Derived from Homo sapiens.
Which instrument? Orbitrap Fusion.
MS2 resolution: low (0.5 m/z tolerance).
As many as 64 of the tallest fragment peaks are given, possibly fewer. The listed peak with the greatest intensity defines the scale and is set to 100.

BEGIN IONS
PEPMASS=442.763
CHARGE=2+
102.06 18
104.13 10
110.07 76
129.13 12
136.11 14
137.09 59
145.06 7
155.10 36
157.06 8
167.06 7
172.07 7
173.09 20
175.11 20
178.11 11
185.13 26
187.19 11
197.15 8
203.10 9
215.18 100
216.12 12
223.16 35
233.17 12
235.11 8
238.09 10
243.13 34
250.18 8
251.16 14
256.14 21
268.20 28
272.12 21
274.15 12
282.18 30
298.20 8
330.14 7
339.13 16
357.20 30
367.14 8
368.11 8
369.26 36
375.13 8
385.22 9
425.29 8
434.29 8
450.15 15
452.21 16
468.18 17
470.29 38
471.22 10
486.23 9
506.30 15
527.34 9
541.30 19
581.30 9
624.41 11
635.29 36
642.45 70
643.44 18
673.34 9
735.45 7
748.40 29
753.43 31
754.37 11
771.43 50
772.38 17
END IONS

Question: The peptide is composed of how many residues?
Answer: Its length is 8 residues.

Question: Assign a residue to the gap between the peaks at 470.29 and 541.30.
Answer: With a residue mass of 71.04, alanine (A) matches the gap of 71.01.

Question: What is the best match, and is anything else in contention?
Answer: IETATTLK[Label:13C(6)15N(2)] (0.99)

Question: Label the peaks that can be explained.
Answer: 215.18 [a2] | 642.45 [y6] | 137.09 [y1-H2O] | 771.43 [y7] | 470.29 [y4] | 369.26 [y3] | 155.10 [y1] | 243.13 [b2] | 268.20 [y2] | 541.30 [y5] | 643.44 [y6 iso1] | 772.38 [y7 iso1] | 251.16 [y2-NH3] | 624.41 [y6-H2O] | 471.22 [y4 iso1] | 250.18 [y2-H2O]

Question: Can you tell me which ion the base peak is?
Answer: The m/z 215.18 peak is a2, meaning the first 2 residues (IE), charge 1+, minus CO.

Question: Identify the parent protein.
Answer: Importin-11 (IPO11, Q9UI26), residues 533 to 540.